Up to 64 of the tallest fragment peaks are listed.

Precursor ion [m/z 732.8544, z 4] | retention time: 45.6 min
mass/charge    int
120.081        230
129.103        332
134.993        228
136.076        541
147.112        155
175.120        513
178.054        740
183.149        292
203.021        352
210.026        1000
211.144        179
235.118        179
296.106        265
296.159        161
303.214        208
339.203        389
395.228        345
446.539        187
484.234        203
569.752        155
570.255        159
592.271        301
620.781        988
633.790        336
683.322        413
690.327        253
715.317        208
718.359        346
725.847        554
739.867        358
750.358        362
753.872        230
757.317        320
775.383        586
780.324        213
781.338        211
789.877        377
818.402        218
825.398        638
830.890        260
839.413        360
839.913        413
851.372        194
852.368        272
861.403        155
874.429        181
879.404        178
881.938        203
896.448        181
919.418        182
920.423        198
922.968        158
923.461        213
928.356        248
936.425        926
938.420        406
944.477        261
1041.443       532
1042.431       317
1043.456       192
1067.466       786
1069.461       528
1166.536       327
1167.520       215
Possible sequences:
1) C(+57.02)YPHPGSELPLQALVMGEGTC(+57.02)EK(+43.01)RR - 0.35
Fragment annotation: 136.076 [imm(Y)], 175.120 [y1], 296.106 [a2], 339.203 [int. PLQ], 569.752 [b10^2+], 570.255 [b10^2+ iso1], 633.790 [y10^2+], 683.322 [y11^2+], 690.327 [b12^2+], 725.847 [b13^2+], 739.867 [y12^2+], 775.383 [y13^2+], 830.890 [y14-NH3^2+], 839.413 [y14^2+], 839.913 [y14^2+ iso1], 874.429 [y6-H2O], 923.461 [y24^3+], 928.356 [b8], 944.477 [y16^2+], 1041.443 [b9]

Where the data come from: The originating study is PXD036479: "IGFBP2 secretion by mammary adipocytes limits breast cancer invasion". This sample is of Homo sapiens origin. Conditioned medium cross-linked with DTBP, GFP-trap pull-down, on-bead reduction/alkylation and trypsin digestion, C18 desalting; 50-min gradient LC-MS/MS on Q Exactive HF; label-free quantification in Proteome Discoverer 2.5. Sample conditions: material: conditioned medium; extract: GFP-trap immunoprecipitation after DTBP cross-linking. The proteins underwent trypsin digestion. Instrument = Q Exactive HF; fragmentation = HCD.